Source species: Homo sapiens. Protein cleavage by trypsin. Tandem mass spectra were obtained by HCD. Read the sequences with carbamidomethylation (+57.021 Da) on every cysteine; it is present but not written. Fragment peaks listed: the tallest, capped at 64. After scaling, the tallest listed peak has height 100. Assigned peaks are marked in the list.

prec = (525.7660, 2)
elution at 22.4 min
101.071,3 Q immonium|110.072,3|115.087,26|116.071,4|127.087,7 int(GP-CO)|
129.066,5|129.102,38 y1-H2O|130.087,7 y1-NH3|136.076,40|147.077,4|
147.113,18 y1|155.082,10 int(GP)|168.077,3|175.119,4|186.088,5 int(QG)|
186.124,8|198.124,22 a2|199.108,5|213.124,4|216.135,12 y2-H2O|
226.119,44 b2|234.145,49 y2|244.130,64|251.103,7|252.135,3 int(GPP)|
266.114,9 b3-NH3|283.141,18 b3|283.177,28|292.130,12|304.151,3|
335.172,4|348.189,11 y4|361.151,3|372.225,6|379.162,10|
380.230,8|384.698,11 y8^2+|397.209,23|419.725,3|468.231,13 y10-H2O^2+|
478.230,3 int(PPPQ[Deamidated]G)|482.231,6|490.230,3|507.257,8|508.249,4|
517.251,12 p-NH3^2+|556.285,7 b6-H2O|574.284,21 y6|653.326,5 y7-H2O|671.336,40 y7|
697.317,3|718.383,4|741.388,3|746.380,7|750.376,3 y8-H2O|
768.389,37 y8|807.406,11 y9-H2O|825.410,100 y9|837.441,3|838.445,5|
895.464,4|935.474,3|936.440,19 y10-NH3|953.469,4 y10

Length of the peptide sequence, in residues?
Residues: 11.

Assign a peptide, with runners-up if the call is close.
PQGPPPQ[Deamidated]GGSK (confident)

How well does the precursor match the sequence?
By calculation the m/z is 525.7644, which means an error of +3.1 ppm.

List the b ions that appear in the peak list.
b2 and b3.

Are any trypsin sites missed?
Count: 0.